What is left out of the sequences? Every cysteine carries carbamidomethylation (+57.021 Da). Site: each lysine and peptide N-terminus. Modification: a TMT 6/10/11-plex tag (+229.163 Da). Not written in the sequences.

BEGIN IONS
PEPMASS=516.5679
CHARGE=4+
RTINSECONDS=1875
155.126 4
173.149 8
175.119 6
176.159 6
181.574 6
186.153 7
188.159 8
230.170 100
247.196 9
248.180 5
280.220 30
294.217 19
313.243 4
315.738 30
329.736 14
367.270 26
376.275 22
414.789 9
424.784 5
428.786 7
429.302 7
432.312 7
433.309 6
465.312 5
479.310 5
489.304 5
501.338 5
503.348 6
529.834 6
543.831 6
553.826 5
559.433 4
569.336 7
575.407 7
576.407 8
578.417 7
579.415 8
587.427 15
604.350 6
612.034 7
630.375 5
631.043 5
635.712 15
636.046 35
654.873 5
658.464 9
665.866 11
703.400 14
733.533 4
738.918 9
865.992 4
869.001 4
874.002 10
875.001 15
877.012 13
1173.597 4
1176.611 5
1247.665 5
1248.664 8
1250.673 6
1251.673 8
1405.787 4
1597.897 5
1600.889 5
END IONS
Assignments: 376.275 (y1) | 733.533 (y2) | 367.270 (y2^2) | 424.784 (y3^2) | 489.304 (y4^2) | 553.826 (y5^2) | 604.350 (y6^2) | 654.873 (y7^2) | 1405.787 (y8) | 703.400 (y8^2) | 738.918 (y9^2) | 587.427 (b1) | 294.217 (b1^2) | 658.464 (b2) | 329.736 (b2^2) | 428.786 (b4^2) | 479.310 (b5^2) | 543.831 (b6^2) | 665.866 (b8^2) | 559.433 (a1) | 230.170 (whole tag)
Assignment: KAPTTEEDKK
ID confidence: confident
Chemical formula: C80[13C]16H163N17[15N]4O27 | Monoisotopic mass: 2062.2445 Da | Matched intensity: 45% | Bond coverage: 9 of 9 | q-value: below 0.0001 | Protein match: Eukaryotic translation initiation factor 3 subunit C (Eif3c, Q8R1B4) | Taxon: Mus musculus | Precursor neutral mass: 2062.242 Da

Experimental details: The sample originates from Mus musculus. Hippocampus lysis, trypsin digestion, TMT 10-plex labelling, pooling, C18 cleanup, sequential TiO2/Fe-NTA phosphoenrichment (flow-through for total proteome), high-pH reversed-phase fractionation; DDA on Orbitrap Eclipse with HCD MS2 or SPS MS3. Sample conditions: strain: C57BL/6J background; material: hippocampus; time: postnatal day 20; extract: total proteome (phospho-enrichment flow-through), high-pH reversed-phase fraction; tmt mix: 5 control and 5 Ndr1/2 double knockout hippocampi; fraction: high-pH fraction 4. The protease here was trypsin. These are HCD spectra acquired on Orbitrap Eclipse.